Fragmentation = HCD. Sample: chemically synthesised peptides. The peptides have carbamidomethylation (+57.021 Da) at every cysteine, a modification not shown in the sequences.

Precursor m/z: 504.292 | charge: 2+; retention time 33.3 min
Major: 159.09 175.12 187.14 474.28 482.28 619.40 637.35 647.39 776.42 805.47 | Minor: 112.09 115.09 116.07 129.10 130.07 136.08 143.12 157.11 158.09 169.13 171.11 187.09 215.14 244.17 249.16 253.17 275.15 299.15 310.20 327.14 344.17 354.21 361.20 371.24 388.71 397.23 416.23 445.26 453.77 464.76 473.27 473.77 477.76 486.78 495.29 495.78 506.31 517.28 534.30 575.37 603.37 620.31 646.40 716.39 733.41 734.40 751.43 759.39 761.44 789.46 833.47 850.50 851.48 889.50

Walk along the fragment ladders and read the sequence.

Neutral mass 1006.569 Da (precursor m/z 504.292, 2+).

Beginning at water plus a proton (19.018), read the y ions from the C-terminus:
y1 175.12: +156.10 = R
y2 361.20: +186.08 = W
y3 474.28: +113.08 = L/I
y4 637.35: +163.07 = Y
Interval from the last y ion to the full peptide (MH+): 370.23 = an unassigned stretch

b ladder from the N-terminus, baseline proton = 1.007:
b2 215.14: +214.13 = a gap that fits L/I + T (order open)
b3 371.24: +156.10 = R
b4 534.30: +163.06 = Y
b5 647.39: +113.09 = L/I
b6 833.47: +186.08 = W
From the last b ion up to MH+ less water: 156.10 = R

The steps fix [214.13 Da]RYLWR, where a mass stands for residues that they leave open. Mass does not tell L from I, so L stands for either.

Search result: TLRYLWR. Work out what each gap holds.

TL weighs 214.132, for the gap of 214.13.
The whole peptide comes to 1006.571 Da, against 1006.569 measured.

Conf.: very strong
Fragment matches: 175.12: y1 +R | 361.20: y2 +W | 474.28: y3 +L | 637.35: y4 +Y | 397.23: y5++ +R | 453.77: y6++ +L | 215.14: b2 +TL | 371.24: b3 +R | 534.30: b4 +Y | 647.39: b5 +L | 833.47: b6 +W | 157.11: y1-H2O | 158.09: y1-NH3 | 344.17: y2-NH3 | 620.31: y4-NH3 | 776.42: y5-NH3 | 388.71: y5-NH3++ | 889.50: y6-NH3 | 445.26: y6-NH3++ | 354.21: b3-NH3 | 517.28: b4-NH3 | 187.14: a2 | 506.31: a4 | 805.47: a6 | 495.29: prec-H2O++ | 495.78: prec-NH3++ | 112.09: R-NH3 immonium | 136.08: Y immonium | 159.09: W immonium